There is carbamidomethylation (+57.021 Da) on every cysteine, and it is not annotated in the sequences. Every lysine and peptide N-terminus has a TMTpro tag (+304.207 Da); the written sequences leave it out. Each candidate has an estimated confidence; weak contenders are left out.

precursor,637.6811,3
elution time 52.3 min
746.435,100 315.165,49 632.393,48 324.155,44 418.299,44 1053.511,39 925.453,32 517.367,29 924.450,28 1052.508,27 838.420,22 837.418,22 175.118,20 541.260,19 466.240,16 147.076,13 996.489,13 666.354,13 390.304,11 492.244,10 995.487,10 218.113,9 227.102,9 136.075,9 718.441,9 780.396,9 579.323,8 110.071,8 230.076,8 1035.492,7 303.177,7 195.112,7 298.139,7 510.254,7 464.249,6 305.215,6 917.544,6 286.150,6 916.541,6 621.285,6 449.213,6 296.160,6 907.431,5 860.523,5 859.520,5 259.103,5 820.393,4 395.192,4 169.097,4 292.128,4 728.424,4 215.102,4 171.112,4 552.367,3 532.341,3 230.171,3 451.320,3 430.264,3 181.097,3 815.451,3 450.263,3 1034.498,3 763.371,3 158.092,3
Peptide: IVDNLGASGNSLYQR
Estimated confidence: secure, 99%
Molecular formula: C76[13C]7H136N22[15N]2O27
Calculated mass: 1910.0182 Da
Backbone bonds with an ion: 14 of 14
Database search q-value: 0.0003
Protein match: Superkiller complex protein 3 (SKIC3, Q6PGP7)
Protein positions: 335-349
Protein's organism: Homo sapiens
Neutral mass: 1910.021 Da
Residues whose order the peaks leave open: none
Marked peaks:
m/z 175.118: y(1) +R
m/z 303.177: y(2) +Q
m/z 466.240: y(3) +Y
m/z 579.323: y(4) +L
m/z 666.354: y(5) +S
m/z 780.396: y(6) +N
m/z 837.418: y(7) +G
m/z 924.450: y(8) +S
m/z 995.487: y(9) +A
m/z 1052.508: y(10) +G
m/z 418.299: b(1) +I
m/z 517.367: b(2) +V
m/z 632.393: b(3) +D
m/z 746.435: b(4) +N
m/z 859.520: b(5) +L
m/z 916.541: b(6) +G
m/z 158.092: y(1)-NH3
m/z 286.150: y(2)-NH3
m/z 449.213: y(3)-NH3
m/z 763.371: y(6)-NH3
m/z 820.393: y(7)-NH3
m/z 907.431: y(8)-NH3
m/z 1034.498: y(10)-H2O
m/z 1035.492: y(10)-NH3
m/z 728.424: b(4)-H2O
m/z 390.304: a(1)
m/z 718.441: a(4)
m/z 171.112: LG internal
m/z 215.102: VD internal
m/z 230.076: DN internal
m/z 259.103: SGN internal
m/z 292.128: YQ internal
m/z 315.165: NSL internal
m/z 492.244: SLYQ internal
m/z 136.075: imm Y
m/z 305.215: intact tag
m/z 838.420: y(7) isotope
m/z 860.523: b(5) isotope
m/z 917.544: b(6) isotope
m/z 925.453: y(8) isotope

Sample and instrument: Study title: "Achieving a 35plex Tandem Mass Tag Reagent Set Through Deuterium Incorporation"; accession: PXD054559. The sample was taken from Homo sapiens. Conditions of this sample: material: cells. The protease used was trypsin. Fragmentation method: HCD.